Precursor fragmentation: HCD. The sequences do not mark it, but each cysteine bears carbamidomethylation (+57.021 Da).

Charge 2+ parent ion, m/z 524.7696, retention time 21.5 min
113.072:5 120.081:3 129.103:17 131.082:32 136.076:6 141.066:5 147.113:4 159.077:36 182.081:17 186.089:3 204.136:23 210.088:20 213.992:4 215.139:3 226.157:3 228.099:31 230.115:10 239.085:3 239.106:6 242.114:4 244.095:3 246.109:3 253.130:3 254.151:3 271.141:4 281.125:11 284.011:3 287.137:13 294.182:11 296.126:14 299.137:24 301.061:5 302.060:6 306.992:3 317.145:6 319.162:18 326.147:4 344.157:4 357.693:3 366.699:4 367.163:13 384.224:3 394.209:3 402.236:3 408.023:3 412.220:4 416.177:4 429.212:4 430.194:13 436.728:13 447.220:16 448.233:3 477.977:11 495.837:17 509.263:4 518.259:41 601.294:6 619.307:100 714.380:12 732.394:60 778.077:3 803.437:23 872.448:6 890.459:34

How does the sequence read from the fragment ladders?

The neutral mass calculated from the precursor m/z 524.7696 and charge 2+ is 1047.525 Da.

y series, read from the C-terminus, beginning at water plus a proton (19.018):
y1 147.113: +128.095 = K
y2 204.136: +57.023 = G
y3 319.162: +115.026 = maybe D
y4 447.220: +128.058 = Q
y5 518.259: +71.039 = A
y6 619.307: +101.048 = T
y7 732.394: +113.087 = L/I
y8 803.437: +71.043 = A
y9 890.459: +87.022 = S
Gap between the last y ion and the whole peptide (MH+): 158.07 = maybe A + S, or G + T; order not shown

b series, N-terminal residue first, counted from a proton (1.007):
b2 159.077: +158.070 = maybe A + S, or G + T; order not shown
b3 246.109: +87.032 = S
b4 317.145: +71.036 = A

Partial sequence: <gap 158.070>SALTAQ<gap 115.026>GK. Read L as L or I.

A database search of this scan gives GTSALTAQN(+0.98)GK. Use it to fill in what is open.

GT accounts for the 158.070 gap (calc. 158.069).
N(+0.98) accounts for the 115.026 gap (calc. 115.027).
The peptide's calculated mass is 1047.520 Da.

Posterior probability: 0.99
Explained peaks: 147.113 = y1+, 204.136 = y2+, 319.162 = y3+, 447.220 = y4+, 518.259 = y5+, 619.307 = y6+, 732.394 = y7+, 366.699 = y7++, 803.437 = y8+, 890.459 = y9+, 159.077 = b2+, 246.109 = b3+, 317.145 = b4+, 129.103 = y1-H2O+, 429.212 = y4-H2O+, 430.194 = y4-NH3+, 601.294 = y6-H2O+, 714.380 = y7-H2O+, 357.693 = y7-H2O++, 872.448 = y9-H2O+, 436.728 = y9-H2O++, 141.066 = b2-H2O+, 228.099 = b3-H2O+, 299.137 = b4-H2O+, 412.220 = b5-H2O+, 131.082 = a2+, 215.139 = internal-LT, 244.095 = internal-QN(+0.98), 416.177 = internal-TAQN(+0.98)